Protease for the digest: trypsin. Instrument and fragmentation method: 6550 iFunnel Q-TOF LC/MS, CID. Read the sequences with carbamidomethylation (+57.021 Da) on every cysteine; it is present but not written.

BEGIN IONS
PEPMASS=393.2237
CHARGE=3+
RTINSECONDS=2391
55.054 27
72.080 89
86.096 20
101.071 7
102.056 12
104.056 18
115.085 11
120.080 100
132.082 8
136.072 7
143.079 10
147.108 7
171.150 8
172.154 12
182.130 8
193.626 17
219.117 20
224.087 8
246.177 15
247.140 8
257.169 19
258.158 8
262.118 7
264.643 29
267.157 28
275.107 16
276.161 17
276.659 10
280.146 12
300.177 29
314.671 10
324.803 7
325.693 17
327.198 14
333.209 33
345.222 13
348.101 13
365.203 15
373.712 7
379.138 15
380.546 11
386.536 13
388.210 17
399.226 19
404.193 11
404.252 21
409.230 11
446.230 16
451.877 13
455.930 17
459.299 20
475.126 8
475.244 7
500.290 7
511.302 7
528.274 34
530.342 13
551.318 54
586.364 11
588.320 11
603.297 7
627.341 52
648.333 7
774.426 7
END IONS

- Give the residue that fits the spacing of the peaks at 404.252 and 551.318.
  The separation is 147.066, consistent with phenylalanine (F) at residue mass 147.068.

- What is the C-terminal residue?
  Lysine, written K.

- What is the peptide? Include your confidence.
  LREEVFASVK (95%)

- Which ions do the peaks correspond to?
  imm(V) at 72.080, imm(L/I) at 86.096, imm(F) at 120.080, y4-H2O++ at 193.626, y2+ at 246.177, b4++ at 264.643, y5-H2O++ at 267.157, y5++ at 276.161, y6++ at 325.693, y3+ at 333.209, b3+ at 399.226, y4+ at 404.252, y8-NH3++ at 446.230, b4+ at 528.274, y5+ at 551.318, b5+ at 627.341, b6+ at 774.426

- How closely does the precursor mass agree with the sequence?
  With a calculated m/z of 393.2240, the error comes to -0.8 ppm.

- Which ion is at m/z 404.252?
  The ion at m/z 404.252 is y4+, corresponding to the last 4 residues (ASVK), charge 1+.

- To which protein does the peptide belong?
  26S proteasome regulatory subunit RPN7 (L484_006921, W9RQY4, Morus notabilis), residues 34 to 43.

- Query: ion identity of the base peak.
  The annotation at m/z 120.080 is imm(F), which stands for the immonium ion of phenylalanine.